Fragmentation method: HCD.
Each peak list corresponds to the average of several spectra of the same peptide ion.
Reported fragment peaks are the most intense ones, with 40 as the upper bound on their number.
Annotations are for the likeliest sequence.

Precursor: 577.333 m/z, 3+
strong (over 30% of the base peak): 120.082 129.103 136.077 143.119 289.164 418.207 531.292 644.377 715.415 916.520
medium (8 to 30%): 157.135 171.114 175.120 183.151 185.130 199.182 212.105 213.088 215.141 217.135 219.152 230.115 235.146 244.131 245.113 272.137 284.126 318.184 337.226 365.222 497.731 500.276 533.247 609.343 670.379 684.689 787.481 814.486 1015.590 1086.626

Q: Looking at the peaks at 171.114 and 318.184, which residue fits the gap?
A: The separation is 147.070, consistent with phenylalanine (F) at residue mass 147.068.

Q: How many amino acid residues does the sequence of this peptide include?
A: The peptide is 15 residues long.

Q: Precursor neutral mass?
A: Evaluating 3 × (m/z − 1.00728) gives 1728.977 Da.

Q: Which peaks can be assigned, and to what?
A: y1 +R at 175.120; y2 +N at 289.164; y3 +E at 418.207; y4 +L at 531.292; y5 +L at 644.377; y6 +A at 715.415; y7 +V at 814.486; b2 +GL at 171.114; b3 +F at 318.184; b7 at 787.481; b8 +E at 916.520; b9 +V at 1015.590; b10 +A at 1086.626; y2-17 at 272.137; a2 at 143.119; internal AL-28 at 157.135; internal AL at 185.130; internal KELE at 500.276; Imm-F at 120.082

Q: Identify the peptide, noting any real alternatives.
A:
  GLFVKELEVALLENR, probability 99%

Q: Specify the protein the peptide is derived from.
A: Porphobilinogen deaminase (hemC, P06983), residues 60 to 74.